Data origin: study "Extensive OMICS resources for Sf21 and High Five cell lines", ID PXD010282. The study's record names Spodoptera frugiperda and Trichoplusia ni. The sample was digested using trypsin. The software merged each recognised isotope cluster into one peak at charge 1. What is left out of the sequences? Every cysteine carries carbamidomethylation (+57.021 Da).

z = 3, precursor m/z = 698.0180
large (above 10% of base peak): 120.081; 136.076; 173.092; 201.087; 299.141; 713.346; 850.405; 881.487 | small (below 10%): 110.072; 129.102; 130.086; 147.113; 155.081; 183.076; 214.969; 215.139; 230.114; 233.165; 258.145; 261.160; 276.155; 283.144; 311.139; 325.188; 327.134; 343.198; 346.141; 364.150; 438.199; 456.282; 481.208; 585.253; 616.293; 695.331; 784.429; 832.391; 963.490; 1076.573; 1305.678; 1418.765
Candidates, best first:
1. EAYYFLTQLLHPPQDEK [very strong]
Modifications: none | Molecular formula: C98H142N22O29 | Calculated monoisotopic mass: 2091.0313 Da | Error: +0.4 ppm | Matched intensity: 91% | Bond coverage: 11 of 16 | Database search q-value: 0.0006 | Protein's organism: Spodoptera frugiperda | Precursor neutral mass: 2091.032 Da
What each peak is: [(110.072, "immonium H"), (120.081, "immonium F"), (129.102, "y1-H2O"), (130.086, "y1-NH3"), (136.076, "immonium Y"), (147.113, "y1"), (173.092, "a2"), (183.076, "b2-H2O"), (201.087, "b2"), (215.139, "internal-LT"), (230.114, "internal-TQ"), (233.165, "internal-FL-CO"), (258.145, "y2-H2O"), (261.160, "internal-FL"), (276.155, "y2"), (283.144, "internal-YF-CO"), (299.141, "internal-YY-CO"), (311.139, "internal-YF"), (325.188, "internal-LTQ-H2O"), (327.134, "internal-YY"), (343.198, "internal-LTQ"), (346.141, "b3-H2O"), (364.150, "b3"), (438.199, "internal-PPQD"), (456.282, "internal-LTQL"), (616.293, "y5"), (695.331, "y6-H2O"), (713.346, "y6"), (832.391, "y7-H2O"), (850.405, "y7"), (963.490, "y8"), (1076.573, "y9"), (1305.678, "y11"), (1418.765, "y12")]